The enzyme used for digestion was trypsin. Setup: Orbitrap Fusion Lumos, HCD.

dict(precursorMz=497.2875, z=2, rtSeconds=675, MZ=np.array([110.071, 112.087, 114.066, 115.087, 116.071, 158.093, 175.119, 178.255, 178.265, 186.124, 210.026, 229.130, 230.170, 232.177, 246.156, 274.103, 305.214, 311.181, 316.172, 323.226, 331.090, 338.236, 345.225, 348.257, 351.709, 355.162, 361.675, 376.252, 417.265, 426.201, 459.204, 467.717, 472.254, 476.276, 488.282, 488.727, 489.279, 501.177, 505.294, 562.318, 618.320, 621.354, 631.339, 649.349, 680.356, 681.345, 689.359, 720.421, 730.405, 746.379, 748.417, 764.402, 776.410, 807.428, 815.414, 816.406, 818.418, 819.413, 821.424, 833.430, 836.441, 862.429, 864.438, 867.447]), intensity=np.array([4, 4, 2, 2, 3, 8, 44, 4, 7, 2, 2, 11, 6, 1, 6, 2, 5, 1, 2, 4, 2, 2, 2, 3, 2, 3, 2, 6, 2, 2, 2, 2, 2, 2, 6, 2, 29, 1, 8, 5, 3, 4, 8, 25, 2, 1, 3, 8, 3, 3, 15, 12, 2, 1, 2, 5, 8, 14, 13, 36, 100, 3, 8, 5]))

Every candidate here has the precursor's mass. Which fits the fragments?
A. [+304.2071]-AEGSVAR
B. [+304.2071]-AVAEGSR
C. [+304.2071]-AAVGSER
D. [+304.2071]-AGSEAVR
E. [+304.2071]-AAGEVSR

A
b and y ions matched: 10 for A, 3 for B, 3 for C, 5 for D and 3 for E.

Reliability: 99%
Fragment assignments:
- Imm-R-17, 112.087
- y1-17, 158.093
- y1, 175.119
- y2-17, 229.130
- y2, 246.156
- EGS internal, 274.103
- intact tag, 305.214
- y3, 345.225
- a1, 348.257
- b1, 376.252
- y5-17, 472.254
- precursor-18(2+), 488.282
- y5, 489.279
- b2, 505.294
- b3, 562.318
- y6, 618.320
- a4, 621.354
- b4-18, 631.339
- b4, 649.349
- a5, 720.421
- b5-18, 730.405
- b5, 748.417